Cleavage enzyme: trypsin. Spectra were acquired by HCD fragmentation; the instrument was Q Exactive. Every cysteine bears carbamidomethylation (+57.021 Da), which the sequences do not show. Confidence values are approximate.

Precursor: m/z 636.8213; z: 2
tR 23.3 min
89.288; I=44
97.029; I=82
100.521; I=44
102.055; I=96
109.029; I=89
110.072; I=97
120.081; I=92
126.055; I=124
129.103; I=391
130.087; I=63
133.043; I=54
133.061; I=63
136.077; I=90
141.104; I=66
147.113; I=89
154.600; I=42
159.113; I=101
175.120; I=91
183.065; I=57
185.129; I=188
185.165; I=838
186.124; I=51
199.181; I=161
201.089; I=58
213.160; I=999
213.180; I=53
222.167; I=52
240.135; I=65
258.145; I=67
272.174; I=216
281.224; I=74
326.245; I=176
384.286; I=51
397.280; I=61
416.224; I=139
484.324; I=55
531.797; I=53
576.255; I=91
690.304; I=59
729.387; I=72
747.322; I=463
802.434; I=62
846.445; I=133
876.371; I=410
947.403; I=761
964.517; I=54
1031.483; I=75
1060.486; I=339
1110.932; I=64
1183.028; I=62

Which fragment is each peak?
- 175.12: y(1) +R
- 272.17: y(2) +P
- 416.22: y(4) +GS
- 576.26: y(5) +C
- 690.30: y(6) +N
- 747.32: y(7) +G
- 876.37: y(8) +E
- 947.40: y(9) +A
- 1060.49: y(10) +I
- 213.16: b(2) +VL
- 326.25: b(3) +I
- 397.28: b(4) +A
- 185.17: a(2)
- 185.13: int IA
- 201.09: int AE
- 102.06: immonium E
- 133.04: immonium C(cam)

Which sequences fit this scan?
VLIAEGNCGSPR (0.99)

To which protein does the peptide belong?
Glucose-6-phosphate isomerase 1, chloroplastic (PGI1, Q8H103, Arabidopsis thaliana), residues 586 to 597 (shared; other genes: 2).

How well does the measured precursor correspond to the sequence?
By calculation the m/z is 636.8219, which means an error of -0.9 ppm.

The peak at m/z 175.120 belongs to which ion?
What appears at m/z 175.120 is y(1), namely the last residue (R), charge 1+.

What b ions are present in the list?
b2, b3 and b4.